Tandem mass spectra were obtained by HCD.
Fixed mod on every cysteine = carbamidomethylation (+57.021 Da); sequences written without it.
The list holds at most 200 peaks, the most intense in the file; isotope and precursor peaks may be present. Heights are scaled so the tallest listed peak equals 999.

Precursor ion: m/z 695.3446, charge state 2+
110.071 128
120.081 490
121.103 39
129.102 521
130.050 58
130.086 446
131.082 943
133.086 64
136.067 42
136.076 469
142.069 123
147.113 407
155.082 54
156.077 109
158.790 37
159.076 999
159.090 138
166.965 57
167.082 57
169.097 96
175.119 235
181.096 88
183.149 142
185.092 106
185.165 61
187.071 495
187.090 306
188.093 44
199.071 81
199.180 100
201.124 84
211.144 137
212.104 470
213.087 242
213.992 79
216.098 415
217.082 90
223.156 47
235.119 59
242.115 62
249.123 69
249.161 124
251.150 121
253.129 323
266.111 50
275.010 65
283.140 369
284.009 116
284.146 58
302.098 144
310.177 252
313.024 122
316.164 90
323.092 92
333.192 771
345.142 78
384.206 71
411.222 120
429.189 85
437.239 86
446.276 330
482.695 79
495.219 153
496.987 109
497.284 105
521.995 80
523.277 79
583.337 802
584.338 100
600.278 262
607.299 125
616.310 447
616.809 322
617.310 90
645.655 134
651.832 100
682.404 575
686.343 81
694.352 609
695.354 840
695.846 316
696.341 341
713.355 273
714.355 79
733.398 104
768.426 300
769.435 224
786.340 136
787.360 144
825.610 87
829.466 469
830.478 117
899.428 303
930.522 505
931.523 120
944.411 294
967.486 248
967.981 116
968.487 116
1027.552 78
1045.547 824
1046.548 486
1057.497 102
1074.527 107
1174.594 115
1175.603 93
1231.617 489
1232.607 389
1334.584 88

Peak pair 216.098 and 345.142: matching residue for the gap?
They sit 129.044 apart, and that matches glutamate (E) (residue mass 129.043).

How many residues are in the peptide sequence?
Residues: 12.

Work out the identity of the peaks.
110.071 imm. H | 120.081 imm. F | 129.102 y1-H2O | 130.086 y1-NH3 | 131.082 a2 | 147.113 y1 | 159.076 b2 | 159.090 imm. W | 187.071 GE internal | 199.071 DT-H2O internal | 216.098 b3 | 217.082 DT internal | 223.156 HI-CO internal | 249.123 TF internal | 251.150 HI internal | 302.098 GED internal | 316.164 y2-NH3 | 333.192 y2 | 345.142 b4 | 384.206 FVH internal | 446.276 y3 | 497.284 FVHI internal | 523.277 y8++ | 583.337 y4 | 584.338 y4 isotope | 607.299 y10-H2O++ | 616.310 y10++ | 616.809 y10++ isotope | 617.310 y10++ 2nd isotope | 651.832 y11++ | 682.404 y5 | 686.343 precursor-H2O++ | 829.466 y6 | 930.522 y7 | 931.523 y7 isotope | 944.411 b9 | 1045.547 y8 | 1046.548 y8 isotope | 1057.497 b10 | 1174.594 y9 | 1175.603 y9 isotope | 1231.617 y10

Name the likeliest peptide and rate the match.
1. SAGEDTFVHIWK (confident)